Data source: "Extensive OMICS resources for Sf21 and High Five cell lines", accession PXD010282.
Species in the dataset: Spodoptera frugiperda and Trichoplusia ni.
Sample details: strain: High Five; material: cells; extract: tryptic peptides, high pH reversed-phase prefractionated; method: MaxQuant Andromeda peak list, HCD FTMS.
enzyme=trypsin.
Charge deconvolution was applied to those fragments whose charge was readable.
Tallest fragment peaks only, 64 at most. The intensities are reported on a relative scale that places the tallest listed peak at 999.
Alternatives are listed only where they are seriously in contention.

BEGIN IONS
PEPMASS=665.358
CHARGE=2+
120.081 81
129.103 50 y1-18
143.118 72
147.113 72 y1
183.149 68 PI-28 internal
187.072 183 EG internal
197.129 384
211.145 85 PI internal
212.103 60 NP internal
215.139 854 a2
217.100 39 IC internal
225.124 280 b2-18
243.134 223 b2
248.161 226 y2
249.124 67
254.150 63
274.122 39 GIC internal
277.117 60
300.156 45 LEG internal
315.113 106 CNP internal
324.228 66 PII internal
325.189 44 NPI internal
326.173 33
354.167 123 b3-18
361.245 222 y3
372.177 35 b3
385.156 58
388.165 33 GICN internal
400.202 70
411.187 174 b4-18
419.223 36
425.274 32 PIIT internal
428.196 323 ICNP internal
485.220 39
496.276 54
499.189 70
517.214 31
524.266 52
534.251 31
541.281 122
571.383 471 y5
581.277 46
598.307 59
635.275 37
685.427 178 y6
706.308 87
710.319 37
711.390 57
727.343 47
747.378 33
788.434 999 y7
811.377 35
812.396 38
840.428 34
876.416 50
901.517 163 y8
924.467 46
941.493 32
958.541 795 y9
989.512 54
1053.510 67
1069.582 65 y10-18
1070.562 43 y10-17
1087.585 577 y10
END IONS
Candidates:
1. ELEGICNPIITK: 0.99
Mods: none | Chemical formula: C58H100N14O19S | Backbone bonds with an ion: 9 of 11 | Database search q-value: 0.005 | Precursor neutral mass: 1328.701 Da | Stretches of unproven order: E1-L2, P8-I9